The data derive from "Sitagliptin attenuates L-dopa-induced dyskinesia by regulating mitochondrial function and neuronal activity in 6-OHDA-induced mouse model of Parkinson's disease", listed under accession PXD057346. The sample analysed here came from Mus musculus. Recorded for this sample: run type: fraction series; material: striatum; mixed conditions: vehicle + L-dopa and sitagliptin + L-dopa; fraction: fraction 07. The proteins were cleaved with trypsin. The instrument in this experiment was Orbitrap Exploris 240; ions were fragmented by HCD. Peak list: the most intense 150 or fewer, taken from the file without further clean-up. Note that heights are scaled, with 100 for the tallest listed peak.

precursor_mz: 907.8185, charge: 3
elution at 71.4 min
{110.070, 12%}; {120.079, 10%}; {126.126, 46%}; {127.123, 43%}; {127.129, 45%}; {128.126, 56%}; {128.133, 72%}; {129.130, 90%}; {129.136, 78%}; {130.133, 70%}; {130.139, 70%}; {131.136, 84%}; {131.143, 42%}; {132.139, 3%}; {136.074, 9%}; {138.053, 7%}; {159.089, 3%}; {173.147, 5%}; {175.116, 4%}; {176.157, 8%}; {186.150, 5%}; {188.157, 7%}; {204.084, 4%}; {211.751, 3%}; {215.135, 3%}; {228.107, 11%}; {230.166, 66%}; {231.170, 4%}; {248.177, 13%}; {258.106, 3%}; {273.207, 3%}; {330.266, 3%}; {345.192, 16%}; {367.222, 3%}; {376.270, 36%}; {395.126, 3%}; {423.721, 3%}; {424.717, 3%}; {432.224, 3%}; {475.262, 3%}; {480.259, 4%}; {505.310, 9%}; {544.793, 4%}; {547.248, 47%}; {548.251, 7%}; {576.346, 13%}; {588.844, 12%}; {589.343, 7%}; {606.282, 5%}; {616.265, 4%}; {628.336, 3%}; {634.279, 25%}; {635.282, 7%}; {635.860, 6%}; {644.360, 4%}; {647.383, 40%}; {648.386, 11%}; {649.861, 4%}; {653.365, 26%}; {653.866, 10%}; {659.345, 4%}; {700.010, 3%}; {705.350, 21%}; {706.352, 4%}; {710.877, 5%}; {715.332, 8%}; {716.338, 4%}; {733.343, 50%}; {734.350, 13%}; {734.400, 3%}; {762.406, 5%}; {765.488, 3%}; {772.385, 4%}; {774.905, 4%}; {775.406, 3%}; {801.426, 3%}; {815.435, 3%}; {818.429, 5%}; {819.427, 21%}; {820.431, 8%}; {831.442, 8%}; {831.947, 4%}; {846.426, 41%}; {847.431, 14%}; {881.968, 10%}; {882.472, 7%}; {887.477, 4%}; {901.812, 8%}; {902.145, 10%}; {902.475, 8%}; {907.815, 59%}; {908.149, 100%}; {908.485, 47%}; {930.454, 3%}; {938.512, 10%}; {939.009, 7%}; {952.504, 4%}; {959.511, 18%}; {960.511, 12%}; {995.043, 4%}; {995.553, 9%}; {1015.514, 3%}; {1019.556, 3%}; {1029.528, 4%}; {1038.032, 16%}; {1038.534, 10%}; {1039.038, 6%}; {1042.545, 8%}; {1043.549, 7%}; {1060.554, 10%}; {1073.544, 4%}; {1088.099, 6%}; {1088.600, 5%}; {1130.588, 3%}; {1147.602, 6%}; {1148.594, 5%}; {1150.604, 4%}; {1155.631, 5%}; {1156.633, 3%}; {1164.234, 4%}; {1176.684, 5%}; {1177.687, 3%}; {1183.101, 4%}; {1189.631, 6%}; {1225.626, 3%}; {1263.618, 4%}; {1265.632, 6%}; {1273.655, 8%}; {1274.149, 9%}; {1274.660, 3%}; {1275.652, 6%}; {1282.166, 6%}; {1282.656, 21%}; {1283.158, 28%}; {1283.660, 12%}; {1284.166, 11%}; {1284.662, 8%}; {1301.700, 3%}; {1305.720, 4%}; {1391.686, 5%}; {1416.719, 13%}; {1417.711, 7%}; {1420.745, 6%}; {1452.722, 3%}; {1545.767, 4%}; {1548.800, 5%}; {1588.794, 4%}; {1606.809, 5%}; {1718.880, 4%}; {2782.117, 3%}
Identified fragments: y1 (376.270), y2 (505.310), y3 (576.346), y4 (647.383), y5 (762.406), y6 (819.427), y7 (1176.684), y7^2 (588.844), y8 (1305.720), y8^2 (653.365), y9 (1420.745), y9^2 (710.877), y10 (1548.800), y10^2 (774.905), y11^2 (831.442), y12^2 (881.968), y13^2 (938.512), y14^2 (995.043), y16^2 (1088.099), b1 (345.192), b2 (432.224), b3 (547.248), b4 (634.279), b5 (733.343), b6 (846.426), b7 (959.511), b8 (1060.554), b10 (1301.700), b11 (1416.719), b12 (1545.767), b15^2 (1038.032), b16^2 (1073.544), y8-H2O^2 (644.360), b4-H2O (616.265), b5-H2O (715.332), b8-H2O (1042.545), b9-H2O (1155.631), b15-NH3^2 (1029.528), a4 (606.282), a5 (705.350), a6 (818.429), precursor-H2O^3 (901.812), precursor^3 (907.815), int. LT (215.135), int. DAA (258.106), int. DEK[TMT6plex]G (659.345), whole tag (230.166), tag reporter (126.126), tag reporter (127.123), tag reporter (127.129), tag reporter (128.126), tag reporter (128.133), tag reporter (129.130), tag reporter (129.136), tag reporter (130.133), tag reporter (130.139), tag reporter (131.136), tag reporter (131.143), tag reporter 13C (132.139), whole tag 13C (231.170), b3 13C (548.251), y7^2 13C (589.343), b4 13C (635.282), y4 13C (648.386), y8^2 13C (653.866), a5 13C (706.352), b5-H2O 13C (716.338), b5 13C (734.350), y10^2 13C (775.406), y6 13C (820.431), y11^2 13C (831.947), b6 13C (847.431), y12^2 13C (882.472), precursor-H2O^3 13C (902.145), precursor-H2O^3 13C2 (902.475), precursor^3 13C (908.149), precursor^3 13C2 (908.485), y13^2 13C (939.009), b7 13C (960.511), b15^2 13C (1038.534), b15^2 13C2 (1039.038), b8-H2O 13C (1043.549), y16^2 13C (1088.600), b9-H2O 13C (1156.633), y7 13C (1177.687), b11 13C (1417.711)
Putative IDs:
* [TMT6plex]-DSDSVILTLQDEK[TMT6plex]GDAAEK[TMT6plex] (confident, 99%)
Modifications: a TMT 6/10/11-plex tag on the N-terminus, a TMT 6/10/11-plex tag on K13 and a TMT 6/10/11-plex tag on K19 | Formula: C108[13C]12H200N25[15N]3O42 | Explained intensity: 82% | Backbone bonds with an ion: 18 of 18 | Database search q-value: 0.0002 | Source protein: Rab9 effector protein with kelch motifs (Rabepk, Q8VCH5) | Residues: 321-339 | Taxon: Mus musculus | Precursor neutral mass: 2720.434 Da | Stretches of unproven order: none